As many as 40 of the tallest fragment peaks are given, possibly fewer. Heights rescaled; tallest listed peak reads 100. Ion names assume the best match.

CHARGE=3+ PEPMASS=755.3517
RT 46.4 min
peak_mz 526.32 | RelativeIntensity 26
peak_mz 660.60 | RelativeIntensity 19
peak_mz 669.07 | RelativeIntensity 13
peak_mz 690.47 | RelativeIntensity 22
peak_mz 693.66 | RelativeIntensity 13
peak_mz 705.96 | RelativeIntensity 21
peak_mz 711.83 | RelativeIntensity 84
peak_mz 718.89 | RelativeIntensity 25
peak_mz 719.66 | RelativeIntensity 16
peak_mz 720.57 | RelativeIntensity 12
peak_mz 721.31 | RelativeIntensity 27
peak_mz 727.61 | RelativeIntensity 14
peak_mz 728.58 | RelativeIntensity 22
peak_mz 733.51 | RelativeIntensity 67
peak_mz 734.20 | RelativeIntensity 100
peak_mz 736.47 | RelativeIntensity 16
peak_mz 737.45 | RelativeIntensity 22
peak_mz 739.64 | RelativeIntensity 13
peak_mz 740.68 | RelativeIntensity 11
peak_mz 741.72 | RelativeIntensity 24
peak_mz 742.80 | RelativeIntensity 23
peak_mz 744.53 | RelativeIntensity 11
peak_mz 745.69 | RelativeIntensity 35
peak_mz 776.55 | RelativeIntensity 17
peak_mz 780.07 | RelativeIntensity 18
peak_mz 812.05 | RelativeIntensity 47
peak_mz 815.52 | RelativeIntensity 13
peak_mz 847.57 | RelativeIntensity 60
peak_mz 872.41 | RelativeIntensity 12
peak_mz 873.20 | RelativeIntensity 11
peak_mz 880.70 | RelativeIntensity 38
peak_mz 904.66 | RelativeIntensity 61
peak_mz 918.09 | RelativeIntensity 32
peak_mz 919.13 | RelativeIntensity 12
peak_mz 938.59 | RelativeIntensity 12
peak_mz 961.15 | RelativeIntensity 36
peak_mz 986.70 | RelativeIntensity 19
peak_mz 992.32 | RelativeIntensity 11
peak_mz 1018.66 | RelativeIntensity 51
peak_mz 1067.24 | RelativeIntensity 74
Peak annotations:
711.83 y20^3+
718.89 y13^2+
776.55 y14^2+
812.05 y15^2+
847.57 y16^2+
904.66 y17^2+
961.15 y18^2+
1018.66 y19^2+
1067.24 y20^2+
Top hit: MPDLNAADVEAAMRM(ox)VEGTAR - toss-up / MPDLNAADVEAAM(ox)RMVEGTAR - long shot
Source protein: Large ribosomal subunit protein uL11 (rplK, Q06796)
Position in protein: 113-133
Species: Bacillus subtilis
Precursor neutral mass: 2263.033 Da

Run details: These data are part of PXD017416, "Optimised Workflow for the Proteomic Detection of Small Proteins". organism=Bacillus subtilis subsp. subtilis str. 168. Sample details: strain: 168 trp+; material: cells (intracellular proteins); extract: Lys-C digest; method: LTQ Orbitrap Elite, CID. Fragmentation by CID. MS2 resolution: low (0.5 m/z tolerance).